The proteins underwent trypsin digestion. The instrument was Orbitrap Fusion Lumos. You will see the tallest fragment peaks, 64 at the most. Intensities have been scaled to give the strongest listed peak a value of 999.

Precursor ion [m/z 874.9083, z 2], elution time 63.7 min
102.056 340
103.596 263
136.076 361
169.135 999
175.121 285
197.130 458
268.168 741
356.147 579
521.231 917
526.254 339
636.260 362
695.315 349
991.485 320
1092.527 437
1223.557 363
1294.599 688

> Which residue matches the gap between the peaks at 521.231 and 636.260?
The gap equals 115.029 and corresponds to aspartate (D), which has a residue mass of 115.027.

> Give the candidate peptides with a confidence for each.
(+42.01)-SEPVAMTLLEDWC(+57.02)R
ID confidence: 99%

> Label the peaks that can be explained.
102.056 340 a1
103.596 263 ?
136.076 361 ?
169.135 999 int PV-CO
175.121 285 y1
197.130 458 int PV
268.168 741 int PVA
356.147 579 b3
521.231 917 y3
526.254 339 b5
636.260 362 y4
695.315 349 ?
991.485 320 y7
1092.527 437 y8
1223.557 363 y9
1294.599 688 y10

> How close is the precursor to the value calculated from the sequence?
The calculated m/z is 874.9027, so the error is +6.3 ppm.

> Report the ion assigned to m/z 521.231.
You are looking at y3 at m/z 521.231, which corresponds to the last 3 residues (WCR), charge 1+.

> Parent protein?
Paraneoplastic antigen-like protein 8A (Pnma8a, Q80VM8), residues 2 to 15.